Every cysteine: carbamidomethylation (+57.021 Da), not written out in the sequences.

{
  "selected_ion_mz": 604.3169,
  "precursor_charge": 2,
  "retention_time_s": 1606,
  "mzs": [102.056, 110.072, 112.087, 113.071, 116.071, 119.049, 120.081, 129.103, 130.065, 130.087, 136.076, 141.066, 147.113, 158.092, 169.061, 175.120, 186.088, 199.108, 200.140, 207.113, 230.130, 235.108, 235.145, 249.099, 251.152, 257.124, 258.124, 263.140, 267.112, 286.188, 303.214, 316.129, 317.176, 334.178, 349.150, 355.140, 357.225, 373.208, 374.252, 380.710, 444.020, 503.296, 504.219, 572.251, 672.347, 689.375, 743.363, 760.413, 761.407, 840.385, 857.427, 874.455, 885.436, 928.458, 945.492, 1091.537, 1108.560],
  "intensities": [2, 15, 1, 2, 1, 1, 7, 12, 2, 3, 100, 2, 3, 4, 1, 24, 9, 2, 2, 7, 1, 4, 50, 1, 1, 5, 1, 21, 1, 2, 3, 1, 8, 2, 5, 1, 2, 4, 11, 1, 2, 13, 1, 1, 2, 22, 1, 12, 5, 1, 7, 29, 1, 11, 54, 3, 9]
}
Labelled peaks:
ion	m/z
y1 +R	175.120
y2 +K	303.214
y3 +A	374.252
y4 +E	503.296
y5 +W	689.375
y6 +A	760.413
y6 2+	380.710
y7 +N	874.455
y8 +A	945.492
y9 +Y	1108.560
b2 +VY	263.140
b3 +A	334.178
y1-NH3	158.092
y2-NH3	286.188
y3-NH3	357.225
y5-NH3	672.347
y7-NH3	857.427
y9-NH3	1091.537
a2	235.145
internal AN	186.088
internal AK	200.140
internal YA-CO	207.113
internal AW-CO	230.130
internal YA	235.108
internal ANA	257.124
internal AW	258.124
internal WE	316.129
internal YAN	349.150
imm. E	102.056
imm. R-NH3	112.087
imm. Y	136.076
Leading candidate: VYANAWEAKR (99%)
Modified residues: none
Molecular formula: C55H82N16O15
Calculated mass: 1206.6146 Da
Explained intensity: 81%
Protein match: (R)-2-hydroxyglutaryl-CoA dehydratase subunit alpha (HMPREF9195_01436, A0AA87TGD5)
Protein positions: 33-42
Order not shown by the fragments: none

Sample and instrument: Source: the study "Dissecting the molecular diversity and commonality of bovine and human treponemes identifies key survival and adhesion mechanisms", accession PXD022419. Recorded for this sample: material: cell pellet. Digestion protease: trypsin. MS instrument: Q Exactive.